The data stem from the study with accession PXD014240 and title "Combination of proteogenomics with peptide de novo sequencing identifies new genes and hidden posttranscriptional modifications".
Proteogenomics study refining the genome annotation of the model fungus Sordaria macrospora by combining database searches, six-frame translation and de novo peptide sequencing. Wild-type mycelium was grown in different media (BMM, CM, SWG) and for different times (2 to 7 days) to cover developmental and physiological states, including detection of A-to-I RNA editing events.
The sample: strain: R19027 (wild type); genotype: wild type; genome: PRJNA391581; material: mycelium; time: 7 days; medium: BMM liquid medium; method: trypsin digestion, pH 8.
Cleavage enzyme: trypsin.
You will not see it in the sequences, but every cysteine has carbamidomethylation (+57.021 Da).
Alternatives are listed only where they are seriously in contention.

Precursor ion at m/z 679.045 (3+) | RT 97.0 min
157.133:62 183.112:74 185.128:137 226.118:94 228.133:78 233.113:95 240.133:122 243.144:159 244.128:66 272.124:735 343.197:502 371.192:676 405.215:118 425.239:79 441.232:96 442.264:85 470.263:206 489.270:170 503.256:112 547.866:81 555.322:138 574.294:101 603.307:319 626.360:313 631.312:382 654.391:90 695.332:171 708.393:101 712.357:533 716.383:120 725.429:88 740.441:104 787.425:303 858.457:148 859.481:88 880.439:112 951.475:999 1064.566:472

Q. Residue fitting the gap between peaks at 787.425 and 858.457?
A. A gap of 71.032 fits alanine (A), residue mass 71.037.

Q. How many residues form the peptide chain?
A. Residues: 21.

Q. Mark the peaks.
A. 233.113 y2 | 489.270 y4 | 603.307 y5 | 716.383 y6 | 787.425 y7 | 858.457 y8 | 272.124 b3 | 371.192 b4 | 470.263 b5 | 712.357 b8 | 880.439 b10 | 951.475 b11 | 1064.566 b12 | 695.332 b8-NH3 | 244.128 a3 | 343.197 a4 | 442.264 a5 | 157.133 internal AI-CO | 185.128 internal AI | 228.133 internal LN | 240.133 internal PAA | 243.144 internal NK

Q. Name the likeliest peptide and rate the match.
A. VGDVVGANPAAILAALNKQVD - 0.99

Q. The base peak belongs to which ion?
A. The m/z 951.475 peak is b11, meaning the first 11 residues (VGDVVGANPAA), charge 1+.

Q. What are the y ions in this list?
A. y2, y4, y5, y6, y7 and y8.

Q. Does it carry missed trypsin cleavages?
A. The peptide has 1, after K18.